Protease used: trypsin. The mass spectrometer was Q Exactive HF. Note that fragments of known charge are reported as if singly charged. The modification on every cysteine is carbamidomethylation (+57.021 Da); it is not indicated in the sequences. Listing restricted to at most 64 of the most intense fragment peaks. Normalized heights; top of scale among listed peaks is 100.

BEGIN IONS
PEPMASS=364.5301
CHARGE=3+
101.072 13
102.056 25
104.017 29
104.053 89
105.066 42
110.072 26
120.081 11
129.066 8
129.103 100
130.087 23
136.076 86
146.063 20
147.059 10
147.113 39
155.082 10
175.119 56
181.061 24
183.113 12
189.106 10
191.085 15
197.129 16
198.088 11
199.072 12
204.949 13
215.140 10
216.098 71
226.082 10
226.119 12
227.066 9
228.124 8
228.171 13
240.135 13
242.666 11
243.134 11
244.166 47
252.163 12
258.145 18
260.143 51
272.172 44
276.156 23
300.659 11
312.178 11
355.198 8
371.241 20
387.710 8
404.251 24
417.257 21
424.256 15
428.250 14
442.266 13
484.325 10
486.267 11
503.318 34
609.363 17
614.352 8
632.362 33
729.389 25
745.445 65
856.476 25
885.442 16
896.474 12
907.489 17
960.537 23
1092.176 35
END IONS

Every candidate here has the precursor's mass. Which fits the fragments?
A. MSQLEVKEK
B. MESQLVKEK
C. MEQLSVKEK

Candidate A. The number of matched b and y ions is 8 for A, 6 for B and 6 for C.

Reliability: very strong
Annotated peaks: {"101.072": "immonium Q", "102.056": "immonium E", "104.053": "immonium M", "129.103": "y1-H2O+", "130.087": "y1-NH3+", "147.113": "y1+", "191.085": "a2+", "252.163": "y4++", "258.145": "y2-H2O+", "276.156": "y2+", "404.251": "y3+", "428.250": "y7-H2O++", "503.318": "y4+", "614.352": "y5-H2O+", "632.362": "y5+", "745.445": "y6+", "856.476": "y7-NH3+", "960.537": "y8+"}